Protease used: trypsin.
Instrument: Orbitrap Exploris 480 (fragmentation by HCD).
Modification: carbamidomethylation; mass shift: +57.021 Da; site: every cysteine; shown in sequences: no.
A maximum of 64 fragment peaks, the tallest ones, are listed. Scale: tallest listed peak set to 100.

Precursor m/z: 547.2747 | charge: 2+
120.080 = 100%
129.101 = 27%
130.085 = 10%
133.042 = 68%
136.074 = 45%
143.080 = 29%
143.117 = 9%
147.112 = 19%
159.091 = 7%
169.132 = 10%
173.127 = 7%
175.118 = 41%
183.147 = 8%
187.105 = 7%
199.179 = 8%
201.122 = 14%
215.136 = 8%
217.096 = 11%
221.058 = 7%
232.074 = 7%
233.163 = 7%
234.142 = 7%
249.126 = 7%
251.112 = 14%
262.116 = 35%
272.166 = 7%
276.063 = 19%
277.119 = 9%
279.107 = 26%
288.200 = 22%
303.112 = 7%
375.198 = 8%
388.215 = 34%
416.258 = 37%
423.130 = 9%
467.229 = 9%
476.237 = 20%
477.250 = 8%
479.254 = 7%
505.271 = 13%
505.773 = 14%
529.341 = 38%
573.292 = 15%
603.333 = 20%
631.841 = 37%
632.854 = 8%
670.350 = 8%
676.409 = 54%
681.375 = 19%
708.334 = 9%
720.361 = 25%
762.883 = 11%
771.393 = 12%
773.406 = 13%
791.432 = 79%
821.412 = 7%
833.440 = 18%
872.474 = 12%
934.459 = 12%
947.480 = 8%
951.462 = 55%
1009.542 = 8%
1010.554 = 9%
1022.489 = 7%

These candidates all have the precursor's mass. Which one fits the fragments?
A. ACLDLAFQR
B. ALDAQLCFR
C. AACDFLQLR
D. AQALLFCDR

Select C (AACDFLQLR). Matched b and y ions: 4 for A, 2 for B, 11 for C and 2 for D.

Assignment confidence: 99%
Fragment ions:
120.080  imm. F
133.042  imm. C(cam)
143.080  b2
175.118  y1
232.074  internal-AC
276.063  internal-CD
288.200  y2
303.112  b3
416.258  y3
423.130  internal-CDF
467.229  y7-H2O++
476.237  y7++
529.341  y4
676.409  y5
791.432  y6
951.462  y7
1022.489  y8